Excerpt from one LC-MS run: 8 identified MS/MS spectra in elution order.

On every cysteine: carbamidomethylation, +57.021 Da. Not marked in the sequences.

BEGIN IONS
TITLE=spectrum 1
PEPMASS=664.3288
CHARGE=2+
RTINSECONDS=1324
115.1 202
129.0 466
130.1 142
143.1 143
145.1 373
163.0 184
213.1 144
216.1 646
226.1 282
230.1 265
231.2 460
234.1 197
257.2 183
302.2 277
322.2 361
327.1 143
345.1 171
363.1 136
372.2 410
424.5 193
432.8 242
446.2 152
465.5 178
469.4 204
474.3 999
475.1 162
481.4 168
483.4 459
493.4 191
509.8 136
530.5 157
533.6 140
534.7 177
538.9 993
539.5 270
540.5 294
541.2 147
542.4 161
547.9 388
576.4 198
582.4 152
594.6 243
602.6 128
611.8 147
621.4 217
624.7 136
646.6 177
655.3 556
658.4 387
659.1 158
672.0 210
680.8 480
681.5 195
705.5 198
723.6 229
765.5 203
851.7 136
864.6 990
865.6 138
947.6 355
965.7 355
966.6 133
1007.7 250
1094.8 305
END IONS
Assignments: y2 = 163.0, y3 = 234.1, y4 = 363.1, b2 = 143.1, b3 = 257.2, b4 = 372.2, b5 = 469.4, b8 = 765.5, b9 = 864.6, b10 = 965.7, b10²⁺ = 483.4, b11 = 1094.8, b11²⁺ = 547.9, b10-H2O = 947.6, a2 = 115.1, precursor-H2O²⁺ = 655.3, b9 iso1 = 865.6, b10 iso1 = 966.6
Possible sequences:
* AANDPKPAVTEAGS (prob. 0.99)
Precursor error: +1.1 ppm | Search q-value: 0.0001 | Precursor neutral mass: 1326.643 Da | Order not fixed by the main ion series: K6-A8, G13-S14

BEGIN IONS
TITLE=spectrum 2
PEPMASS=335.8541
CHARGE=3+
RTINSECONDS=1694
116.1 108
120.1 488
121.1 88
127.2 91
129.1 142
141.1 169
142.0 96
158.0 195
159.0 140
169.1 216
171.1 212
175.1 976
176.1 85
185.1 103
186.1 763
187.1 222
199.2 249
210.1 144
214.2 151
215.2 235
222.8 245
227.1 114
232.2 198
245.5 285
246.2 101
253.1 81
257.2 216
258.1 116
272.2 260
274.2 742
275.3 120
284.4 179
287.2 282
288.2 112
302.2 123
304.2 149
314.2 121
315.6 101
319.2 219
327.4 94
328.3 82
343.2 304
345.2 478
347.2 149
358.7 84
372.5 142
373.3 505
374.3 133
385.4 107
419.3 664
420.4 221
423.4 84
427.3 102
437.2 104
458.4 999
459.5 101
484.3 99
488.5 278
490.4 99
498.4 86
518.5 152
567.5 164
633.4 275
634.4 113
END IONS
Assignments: y1 = 175.1, y2 = 274.2, y3 = 373.3, y4 = 488.5, b2 = 304.2, b3 = 419.3, b4 = 518.5, b5 = 633.4, immonium F = 120.1, y3 iso1 = 374.3, b3 iso1 = 420.4, b5 iso1 = 634.4
Possible sequences:
* FRDVDVVR (prob. 0.99)
Precursor error: +0.1 ppm | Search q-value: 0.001 | Precursor neutral mass: 1004.540 Da | Order not fixed by the main ion series: F1-R2

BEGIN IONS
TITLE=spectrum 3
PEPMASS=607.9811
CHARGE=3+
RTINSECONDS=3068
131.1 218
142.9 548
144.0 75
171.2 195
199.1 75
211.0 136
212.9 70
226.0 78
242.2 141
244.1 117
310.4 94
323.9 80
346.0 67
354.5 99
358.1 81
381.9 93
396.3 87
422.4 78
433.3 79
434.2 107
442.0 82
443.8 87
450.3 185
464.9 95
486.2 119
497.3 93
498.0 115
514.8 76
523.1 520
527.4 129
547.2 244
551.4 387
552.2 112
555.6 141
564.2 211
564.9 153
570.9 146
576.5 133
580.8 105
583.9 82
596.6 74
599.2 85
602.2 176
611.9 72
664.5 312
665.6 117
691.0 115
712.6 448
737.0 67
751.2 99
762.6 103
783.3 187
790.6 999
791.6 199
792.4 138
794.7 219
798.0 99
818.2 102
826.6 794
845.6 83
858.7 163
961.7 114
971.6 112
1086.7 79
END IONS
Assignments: y3 = 450.3, y3²⁺ = 226.0, y4 = 551.4, y5 = 664.5, y8 = 961.7, y13²⁺ = 783.3, y14²⁺ = 826.6, b2 = 171.2, b10²⁺ = 523.1, b8-H2O²⁺ = 422.4, b11-H2O²⁺ = 570.9, a2 = 142.9, precursor-H2O³⁺ = 602.2, y4 iso1 = 552.2, y5 iso1 = 665.6
Possible sequences:
* GISGQM[Oxidation]RDPSLLTFQR (prob. 0.90)
Precursor error: +0.6 ppm | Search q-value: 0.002 | Precursor neutral mass: 1820.921 Da | Order not fixed by the main ion series: G1-I2, G4-D8, P9-S10, F14-R16

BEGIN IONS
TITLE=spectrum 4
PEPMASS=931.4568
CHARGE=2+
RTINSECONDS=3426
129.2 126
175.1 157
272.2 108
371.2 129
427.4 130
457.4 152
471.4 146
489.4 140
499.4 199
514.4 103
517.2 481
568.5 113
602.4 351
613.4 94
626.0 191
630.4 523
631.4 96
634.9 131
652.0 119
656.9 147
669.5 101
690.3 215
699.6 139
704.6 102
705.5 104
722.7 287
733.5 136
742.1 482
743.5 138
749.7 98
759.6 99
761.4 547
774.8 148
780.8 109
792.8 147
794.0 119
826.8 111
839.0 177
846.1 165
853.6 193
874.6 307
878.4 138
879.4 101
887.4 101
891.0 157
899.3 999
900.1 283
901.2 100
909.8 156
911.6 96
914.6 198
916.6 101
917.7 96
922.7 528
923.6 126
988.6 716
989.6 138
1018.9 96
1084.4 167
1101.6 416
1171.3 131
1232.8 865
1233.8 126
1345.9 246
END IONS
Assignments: y1 = 175.1, y9 = 988.6, y10 = 1101.6, y11 = 1232.8, y12 = 1345.9, y13²⁺ = 742.1, y14²⁺ = 792.8, b4 = 517.2, b5 = 630.4, b6 = 761.4, b7 = 874.6, b4-H2O = 499.4, b6-H2O = 743.5, a4 = 489.4, a5 = 602.4, a6 = 733.5, precursor-H2O²⁺ = 922.7, b5 iso1 = 631.4, y9 iso1 = 989.6, y11 iso1 = 1233.8
Possible sequences:
* MFTHIMIGSNNLEQAR (prob. 0.99)
Precursor error: +0.8 ppm | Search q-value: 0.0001 | Precursor neutral mass: 1860.899 Da | Order not fixed by the main ion series: M1-F2, G8-A15

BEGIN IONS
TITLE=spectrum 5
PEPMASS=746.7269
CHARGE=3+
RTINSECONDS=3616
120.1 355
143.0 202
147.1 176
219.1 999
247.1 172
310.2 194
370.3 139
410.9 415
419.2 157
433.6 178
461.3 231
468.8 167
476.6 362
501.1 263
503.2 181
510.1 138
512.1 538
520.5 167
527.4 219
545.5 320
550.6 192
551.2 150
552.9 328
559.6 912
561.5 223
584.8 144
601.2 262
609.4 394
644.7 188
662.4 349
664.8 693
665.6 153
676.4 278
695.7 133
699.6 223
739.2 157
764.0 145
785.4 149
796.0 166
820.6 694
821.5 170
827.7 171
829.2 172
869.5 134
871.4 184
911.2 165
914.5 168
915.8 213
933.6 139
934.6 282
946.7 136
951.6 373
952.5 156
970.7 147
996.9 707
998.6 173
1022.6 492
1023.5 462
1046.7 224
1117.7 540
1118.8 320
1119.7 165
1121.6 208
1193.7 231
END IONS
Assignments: y2 = 310.2, y6 = 662.4, y8 = 820.6, y8²⁺ = 410.9, y9 = 951.6, y9²⁺ = 476.6, y10 = 1022.6, y10²⁺ = 512.1, y11 = 1121.6, y11²⁺ = 561.5, y16²⁺ = 796.0, y20²⁺ = 996.9, y20³⁺ = 664.8, b2 = 247.1, b5 = 520.5, b9 = 933.6, b11 = 1117.7, b11²⁺ = 559.6, b11-H2O²⁺ = 550.6, a2 = 219.1, b13²⁺ or y13-H2O²⁺ = 644.7, b10 or b21²⁺ = 1046.7, immonium F = 120.1, y8 iso1 = 821.5, y9 iso1 = 952.5, b11 iso1 = 1118.8
Possible sequences:
* FVTATKVDALAVAMGTSHGAYK (prob. 0.99)
Precursor error: +3.3 ppm | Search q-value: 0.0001 | Precursor neutral mass: 2237.159 Da | Order not fixed by the main ion series: F1-V2, T3-T5, V7-A9, L10-A11, G15-T16, S17-A20, Y21-K22

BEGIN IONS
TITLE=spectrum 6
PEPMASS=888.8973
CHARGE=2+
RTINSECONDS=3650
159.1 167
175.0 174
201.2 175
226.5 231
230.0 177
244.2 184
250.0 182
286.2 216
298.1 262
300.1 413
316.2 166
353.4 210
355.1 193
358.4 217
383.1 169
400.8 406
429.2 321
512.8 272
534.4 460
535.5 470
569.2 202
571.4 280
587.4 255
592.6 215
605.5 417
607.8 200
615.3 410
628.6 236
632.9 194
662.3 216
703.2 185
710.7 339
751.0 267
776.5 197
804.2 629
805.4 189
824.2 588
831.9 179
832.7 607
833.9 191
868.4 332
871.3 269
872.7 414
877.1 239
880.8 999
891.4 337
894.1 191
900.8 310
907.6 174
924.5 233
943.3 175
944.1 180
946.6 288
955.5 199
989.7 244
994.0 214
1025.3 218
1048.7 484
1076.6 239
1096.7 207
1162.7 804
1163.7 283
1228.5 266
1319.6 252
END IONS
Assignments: y7 = 776.5, y9 = 946.6, y11 = 1162.7, b3 = 300.1, b4 = 429.2, b5 = 615.3, a2 = 201.2, immonium W = 159.1, y11 iso1 = 1163.7
Possible sequences:
* MPAEWSEGLENASEAR (prob. 0.90)
Precursor error: +0.9 ppm | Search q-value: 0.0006 | Precursor neutral mass: 1775.780 Da | Order not fixed by the main ion series: M1-A3, S6-E7, G8-L9, E10-R16

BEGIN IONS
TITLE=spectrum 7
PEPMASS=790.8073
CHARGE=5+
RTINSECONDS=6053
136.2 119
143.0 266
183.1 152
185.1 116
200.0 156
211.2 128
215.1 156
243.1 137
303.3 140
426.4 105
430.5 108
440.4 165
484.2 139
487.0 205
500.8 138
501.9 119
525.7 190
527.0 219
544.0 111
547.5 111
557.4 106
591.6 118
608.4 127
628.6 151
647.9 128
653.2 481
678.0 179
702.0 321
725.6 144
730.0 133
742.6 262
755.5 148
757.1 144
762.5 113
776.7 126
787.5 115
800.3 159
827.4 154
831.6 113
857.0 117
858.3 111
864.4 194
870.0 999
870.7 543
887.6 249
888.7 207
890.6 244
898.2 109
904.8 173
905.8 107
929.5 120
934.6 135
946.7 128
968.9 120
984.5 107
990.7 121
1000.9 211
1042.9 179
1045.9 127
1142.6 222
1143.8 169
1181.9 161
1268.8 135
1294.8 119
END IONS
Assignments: y3 = 303.3, y4 = 440.4, y6 = 628.6, y7 = 742.6, y9²⁺ = 527.0, y10 = 1181.9, y10²⁺ = 591.6, y11 = 1294.8, y16²⁺ = 904.8, y17²⁺ = 968.9, y20²⁺ = 1142.6, y23³⁺ = 870.0, b9 = 887.6, b10 = 1000.9, b18²⁺ = 934.6, y7-NH3 = 725.6, precursor-H2O⁵⁺ = 787.5, immonium Y = 136.2
Possible sequences:
* GLM[Oxidation]AKPSGEIIETPIISNFKEGLDVLEYFNSTHGAR (prob. 0.90)
Precursor error: +1.8 ppm | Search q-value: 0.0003 | Precursor neutral mass: 3949.000 Da | Order not fixed by the main ion series: G1-E9, I11-T13, P14-I16, S17-N18, E21-V25, Y28-F29, S31-T32, G34-R36

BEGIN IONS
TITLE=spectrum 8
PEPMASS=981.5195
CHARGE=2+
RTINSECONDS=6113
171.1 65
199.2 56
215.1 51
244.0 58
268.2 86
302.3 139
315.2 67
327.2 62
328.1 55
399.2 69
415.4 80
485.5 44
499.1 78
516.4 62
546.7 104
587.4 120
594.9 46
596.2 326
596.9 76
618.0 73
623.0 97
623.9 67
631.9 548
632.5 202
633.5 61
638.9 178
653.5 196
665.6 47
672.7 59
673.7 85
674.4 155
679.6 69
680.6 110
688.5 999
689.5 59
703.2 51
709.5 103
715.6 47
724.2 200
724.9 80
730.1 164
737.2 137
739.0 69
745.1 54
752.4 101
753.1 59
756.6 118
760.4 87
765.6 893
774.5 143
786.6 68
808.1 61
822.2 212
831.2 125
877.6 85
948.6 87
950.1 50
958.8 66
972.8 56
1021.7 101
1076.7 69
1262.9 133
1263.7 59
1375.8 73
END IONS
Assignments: y3 = 302.3, y4 = 415.4, y5 = 516.4, y6 = 587.4, b6 = 485.5, b8 = 709.5, b10 = 877.6, b11 = 948.6, b13 = 1076.7, b14²⁺ = 596.2, b15 = 1262.9, b15²⁺ = 631.9, b16 = 1375.8, b16²⁺ = 688.5, b17²⁺ = 724.2, b18²⁺ = 774.5, b19²⁺ = 831.2, b18-H2O²⁺ = 765.6, b15 iso1 = 1263.7
Possible sequences:
* AVAGGEHSPAAGADAIATLIGL (prob. 0.99)
Precursor error: +1.3 ppm | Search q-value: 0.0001 | Precursor neutral mass: 1961.024 Da | Order not fixed by the main ion series: A1-E6, H7-S8, P9-A10, G12-A13, I20-L22

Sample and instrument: Origin (species): Methylorubrum extorquens PA1. Recorded for this sample: strain: PA1; material: bacterial cells. Protein digestion was performed with trypsin. Instrument = Orbitrap Fusion; fragmentation = HCD. Expect fragment mass errors of up to 0.5 m/z.